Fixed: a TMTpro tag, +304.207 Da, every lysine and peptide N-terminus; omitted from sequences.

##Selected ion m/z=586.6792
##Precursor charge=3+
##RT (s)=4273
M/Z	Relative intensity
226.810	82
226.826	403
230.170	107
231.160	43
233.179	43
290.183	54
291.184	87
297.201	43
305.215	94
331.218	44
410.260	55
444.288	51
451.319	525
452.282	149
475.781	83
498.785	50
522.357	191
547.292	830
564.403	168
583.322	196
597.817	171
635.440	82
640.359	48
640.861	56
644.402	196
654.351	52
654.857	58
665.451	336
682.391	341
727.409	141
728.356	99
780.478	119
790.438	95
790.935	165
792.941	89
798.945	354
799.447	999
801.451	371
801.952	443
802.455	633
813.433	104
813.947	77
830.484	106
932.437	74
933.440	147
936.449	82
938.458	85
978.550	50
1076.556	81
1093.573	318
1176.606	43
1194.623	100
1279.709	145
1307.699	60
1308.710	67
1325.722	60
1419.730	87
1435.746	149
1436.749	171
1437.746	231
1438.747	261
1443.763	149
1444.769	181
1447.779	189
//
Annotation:
mz,ion
231.160,b1++
305.215,cleaved tag
331.218,b3++
451.319,y1+
547.292,b6++
564.403,y2+
597.817,b7++
640.359,y8-H2O++
640.861,y8-H2O++ 13C
644.402,b3-NH3+
654.351,b8++
654.857,b8++ 13C
665.451,y3+
780.478,y4+
830.484,b4-NH3+
978.550,b5+
1076.556,b6-NH3+
1093.573,b6+
1176.606,b7-H2O+
1194.623,b7+
1279.709,y8-H2O+
1307.699,b8+
1308.710,b8+ 13C
Best match: RLSWMDTIK 0.99
Molecular formula: C67[13C]14H134N16[15N]4O20S | Monoisotopic mass: 1757.0155 Da | Share of listed intensity explained: 33% | Bond coverage: 6 of 8 | Source protein: AmpG protein (Bd0333, Q6MQW9) | Residues: 9-17 | Measured neutral mass: 1757.016 Da | Residues whose order the peaks leave open: L2-S3, W4-M5

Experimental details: Organism of origin: Bdellovibrio bacteriovorus HD100. Experimental condition: strain: HD100 and K-12 MG1655; material: cell pellet; genotype: wild type; medium: Ca/HEPES buffer. Peptides were produced with trypsin as the protease. Mass spectrometer used: Orbitrap Fusion Lumos.